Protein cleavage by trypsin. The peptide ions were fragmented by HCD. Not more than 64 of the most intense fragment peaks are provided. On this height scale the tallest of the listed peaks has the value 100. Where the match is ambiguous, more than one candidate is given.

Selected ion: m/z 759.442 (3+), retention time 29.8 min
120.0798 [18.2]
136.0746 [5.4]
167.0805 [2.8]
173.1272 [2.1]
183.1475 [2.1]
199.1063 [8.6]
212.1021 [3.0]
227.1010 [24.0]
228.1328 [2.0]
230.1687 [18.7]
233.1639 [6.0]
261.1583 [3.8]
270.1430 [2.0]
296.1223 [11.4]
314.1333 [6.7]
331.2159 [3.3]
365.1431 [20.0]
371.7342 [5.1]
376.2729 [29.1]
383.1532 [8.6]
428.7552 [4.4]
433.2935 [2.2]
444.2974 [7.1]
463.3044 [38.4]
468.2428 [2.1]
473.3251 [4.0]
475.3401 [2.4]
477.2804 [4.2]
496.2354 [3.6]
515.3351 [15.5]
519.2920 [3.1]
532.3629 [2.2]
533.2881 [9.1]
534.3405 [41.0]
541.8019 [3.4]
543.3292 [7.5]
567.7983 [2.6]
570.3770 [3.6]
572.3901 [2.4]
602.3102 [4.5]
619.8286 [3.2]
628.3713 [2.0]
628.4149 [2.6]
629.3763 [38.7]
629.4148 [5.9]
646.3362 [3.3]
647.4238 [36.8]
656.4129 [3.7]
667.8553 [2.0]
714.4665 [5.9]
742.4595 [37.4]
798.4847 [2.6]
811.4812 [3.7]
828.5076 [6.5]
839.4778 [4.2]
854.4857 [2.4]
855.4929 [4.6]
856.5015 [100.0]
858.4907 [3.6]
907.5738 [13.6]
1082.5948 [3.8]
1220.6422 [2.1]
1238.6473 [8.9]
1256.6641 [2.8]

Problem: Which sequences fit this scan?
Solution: (+229.16)-TLANLNPESSLFIIASK(+229.16)
Conf.: 99%

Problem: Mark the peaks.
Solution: [(120.08, "immonium F"), (199.11, "PE-CO internal"), (212.10, "NP internal"), (227.10, "PE internal"), (228.13, "NL internal"), (230.17, "whole tag"), (233.16, "LF-CO internal"), (261.16, "LF internal"), (296.12, "PES-H2O internal"), (314.13, "PES internal"), (331.22, "b1"), (376.27, "y1"), (444.30, "b2"), (463.30, "y2"), (515.34, "b3"), (534.34, "y3"), (629.38, "b4"), (629.41, "y4-H2O"), (647.42, "y4"), (714.47, "a5"), (742.46, "b5"), (828.51, "a6"), (839.48, "b6-NH3"), (856.50, "b6"), (907.57, "y6"), (1082.59, "b8"), (1238.65, "b10-H2O"), (1256.66, "b10")]

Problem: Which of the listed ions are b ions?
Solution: b1, b2, b3, b4, b5, b6, b8 and b10.

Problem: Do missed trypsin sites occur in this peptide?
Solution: There are none.

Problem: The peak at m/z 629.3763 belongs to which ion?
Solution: m/z 629.3763: b4, the first 4 residues (TLAN), charge 1+.